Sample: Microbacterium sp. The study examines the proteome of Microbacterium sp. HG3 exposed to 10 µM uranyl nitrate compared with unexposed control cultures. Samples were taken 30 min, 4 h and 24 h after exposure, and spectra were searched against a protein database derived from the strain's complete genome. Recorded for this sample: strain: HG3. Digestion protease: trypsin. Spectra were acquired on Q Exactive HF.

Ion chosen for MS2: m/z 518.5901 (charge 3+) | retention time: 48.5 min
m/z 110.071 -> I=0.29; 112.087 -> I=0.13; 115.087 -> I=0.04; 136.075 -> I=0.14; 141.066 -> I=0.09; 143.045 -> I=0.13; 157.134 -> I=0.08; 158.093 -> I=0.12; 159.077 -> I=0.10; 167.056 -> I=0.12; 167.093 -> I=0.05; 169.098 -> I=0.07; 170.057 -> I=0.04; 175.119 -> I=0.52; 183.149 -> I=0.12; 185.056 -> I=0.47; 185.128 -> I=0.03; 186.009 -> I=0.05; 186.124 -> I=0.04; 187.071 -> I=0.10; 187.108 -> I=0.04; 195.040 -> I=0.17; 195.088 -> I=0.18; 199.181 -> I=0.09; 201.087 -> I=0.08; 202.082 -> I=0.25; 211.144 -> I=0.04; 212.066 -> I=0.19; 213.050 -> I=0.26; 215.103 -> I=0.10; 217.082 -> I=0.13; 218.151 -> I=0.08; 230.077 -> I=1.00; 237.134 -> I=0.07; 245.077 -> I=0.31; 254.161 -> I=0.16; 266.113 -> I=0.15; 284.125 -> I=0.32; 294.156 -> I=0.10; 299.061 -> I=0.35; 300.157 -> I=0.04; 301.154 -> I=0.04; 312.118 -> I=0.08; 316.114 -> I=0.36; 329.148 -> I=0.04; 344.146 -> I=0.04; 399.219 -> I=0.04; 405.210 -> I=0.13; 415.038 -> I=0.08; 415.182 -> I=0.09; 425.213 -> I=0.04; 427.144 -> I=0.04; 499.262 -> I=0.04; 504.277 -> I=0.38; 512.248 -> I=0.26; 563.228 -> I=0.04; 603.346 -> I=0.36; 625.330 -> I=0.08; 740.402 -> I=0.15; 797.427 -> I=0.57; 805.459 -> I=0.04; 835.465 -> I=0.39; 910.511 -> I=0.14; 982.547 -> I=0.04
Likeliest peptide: DNVDEAIGHVVTER - 99%
Mods: none
Formula: C64H104N20O25
Calculated mass: 1552.7481 Da
Precursor mass error: +0.2 ppm
Bonds covered: 9 of 13
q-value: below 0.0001
Neutral mass: 1552.748 Da
Identified fragments: {"175.119": "y1", "405.210": "y3", "504.277": "y4", "603.346": "y5", "740.402": "y6", "797.427": "y7", "399.219": "y7^2+", "910.511": "y8", "230.077": "b2", "329.148": "b3", "158.093": "y1-NH3", "212.066": "b2-H2O", "213.050": "b2-NH3", "312.118": "b3-NH3", "427.144": "b4-NH3", "202.082": "a2", "301.154": "a3", "157.134": "AI-CO internal", "167.093": "GH-CO internal", "185.128": "AI internal", "187.108": "VD-CO internal", "195.088": "GH internal", "201.087": "EA internal", "215.103": "VD internal", "217.082": "DE-CO internal", "237.134": "HV internal", "245.077": "DE internal", "294.156": "GHV internal", "316.114": "DEA internal", "344.146": "VDE internal", "415.182": "VDEA internal", "110.071": "immonium H", "112.087": "immonium R-NH3"}